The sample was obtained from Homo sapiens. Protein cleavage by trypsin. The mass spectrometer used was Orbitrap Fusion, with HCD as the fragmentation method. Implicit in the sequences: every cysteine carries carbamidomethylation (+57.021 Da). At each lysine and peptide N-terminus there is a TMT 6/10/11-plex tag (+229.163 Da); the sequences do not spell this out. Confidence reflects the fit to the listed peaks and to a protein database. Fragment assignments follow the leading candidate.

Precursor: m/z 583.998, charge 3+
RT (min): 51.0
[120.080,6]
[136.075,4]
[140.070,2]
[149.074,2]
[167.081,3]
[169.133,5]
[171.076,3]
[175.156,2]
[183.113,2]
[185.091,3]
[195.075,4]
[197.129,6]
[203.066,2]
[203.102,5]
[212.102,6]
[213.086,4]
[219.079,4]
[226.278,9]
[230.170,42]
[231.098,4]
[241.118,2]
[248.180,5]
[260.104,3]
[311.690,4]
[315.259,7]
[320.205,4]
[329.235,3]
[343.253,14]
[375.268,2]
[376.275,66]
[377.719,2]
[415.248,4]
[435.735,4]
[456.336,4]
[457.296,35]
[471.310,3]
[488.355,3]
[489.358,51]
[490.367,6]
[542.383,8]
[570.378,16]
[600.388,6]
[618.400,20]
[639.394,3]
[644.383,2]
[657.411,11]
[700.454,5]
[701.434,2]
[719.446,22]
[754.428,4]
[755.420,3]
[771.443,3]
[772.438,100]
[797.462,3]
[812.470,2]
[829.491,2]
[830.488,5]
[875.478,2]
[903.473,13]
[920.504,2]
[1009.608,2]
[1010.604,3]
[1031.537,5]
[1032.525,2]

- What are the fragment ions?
  203.066: int SD, 203.102: int TE-CO, 213.086: int TE-H2O, 230.170: cleaved tag, 231.098: int TE, 260.104: int MQ, 315.259: a1+, 343.253: b1+, 376.275: y1+, 415.248: y5-H2O++, 457.296: b2+, 489.358: y2+, 542.383: a3+, 570.378: b3+, 600.388: y3-H2O+, 618.400: y3+, 639.394: b4-H2O+, 657.411: b4+, 701.434: y4-H2O+, 719.446: y4+, 754.428: b5-H2O+, 772.438: b5+, 829.491: y5-H2O+, 875.478: a6+, 903.473: b6+, 1031.537: b7+

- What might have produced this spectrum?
  INLSDMQTEIK - confident

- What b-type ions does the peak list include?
  b1, b2, b3, b4, b5, b6 and b7.